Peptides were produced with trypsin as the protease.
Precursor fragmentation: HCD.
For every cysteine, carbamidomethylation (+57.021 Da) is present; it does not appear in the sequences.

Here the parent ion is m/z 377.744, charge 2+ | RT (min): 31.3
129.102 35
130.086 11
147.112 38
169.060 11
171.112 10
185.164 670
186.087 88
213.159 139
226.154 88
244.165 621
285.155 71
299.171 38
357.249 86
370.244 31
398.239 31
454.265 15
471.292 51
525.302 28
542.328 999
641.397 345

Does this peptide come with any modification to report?
No, none to report.

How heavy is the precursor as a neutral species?
Multiplying (m/z − 1.00728) by 2 gives a neutral mass of 753.473 Da.

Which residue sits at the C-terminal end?
The residue is lysine (K).

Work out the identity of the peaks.
147.11 -> y1 | 244.17 -> y2 | 357.25 -> y3 | 471.29 -> y4 | 542.33 -> y5 | 641.40 -> y6 | 213.16 -> b2 | 398.24 -> b4 | 129.10 -> y1-H2O | 130.09 -> y1-NH3 | 226.15 -> y2-H2O | 454.27 -> y4-NH3 | 525.30 -> y5-NH3 | 185.16 -> a2 | 370.24 -> a4 | 171.11 -> internal-VA | 186.09 -> internal-AN | 285.16 -> internal-VAN | 299.17 -> internal-ANL

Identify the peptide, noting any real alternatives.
{"LVANLPK": "confident"}

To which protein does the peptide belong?
Kit ligand (KITLG, P21583), residues 43 to 49.

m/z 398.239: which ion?
At m/z 398.239: b4, corresponding to the first 4 residues (LVAN), charge 1+.

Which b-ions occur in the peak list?
b2 and b4.

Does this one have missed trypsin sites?
None.